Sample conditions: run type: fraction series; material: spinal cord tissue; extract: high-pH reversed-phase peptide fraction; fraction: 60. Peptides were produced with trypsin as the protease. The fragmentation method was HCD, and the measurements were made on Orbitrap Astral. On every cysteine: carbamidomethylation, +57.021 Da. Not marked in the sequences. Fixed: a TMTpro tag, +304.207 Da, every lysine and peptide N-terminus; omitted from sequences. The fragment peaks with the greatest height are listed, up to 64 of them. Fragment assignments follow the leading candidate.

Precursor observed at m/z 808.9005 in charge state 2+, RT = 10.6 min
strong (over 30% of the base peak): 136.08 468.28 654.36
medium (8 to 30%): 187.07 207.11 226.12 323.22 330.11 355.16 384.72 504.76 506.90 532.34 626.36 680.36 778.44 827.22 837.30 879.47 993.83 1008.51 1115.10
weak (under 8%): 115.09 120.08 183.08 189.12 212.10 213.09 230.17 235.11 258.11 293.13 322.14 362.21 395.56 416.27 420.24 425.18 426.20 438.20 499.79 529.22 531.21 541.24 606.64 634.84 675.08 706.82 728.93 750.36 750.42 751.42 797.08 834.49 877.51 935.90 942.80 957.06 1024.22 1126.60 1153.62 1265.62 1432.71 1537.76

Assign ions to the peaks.
189.12 -> y2 +AV, 468.28 -> b1 +Y, 654.36 -> b2 +W, 751.42 -> b3 +P, 879.47 -> b4 +Q, 1008.51 -> b5 +E, 1265.62 -> b8 +AGE, 626.36 -> a2, 258.11 -> internal EAG, 355.16 -> internal PQE, 426.20 -> internal PQEA, 541.24 -> internal WPQE, 136.08 -> imm Y

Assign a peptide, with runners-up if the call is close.
YWPQEAGEYAV
Reliability: 99%

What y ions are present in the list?
y2.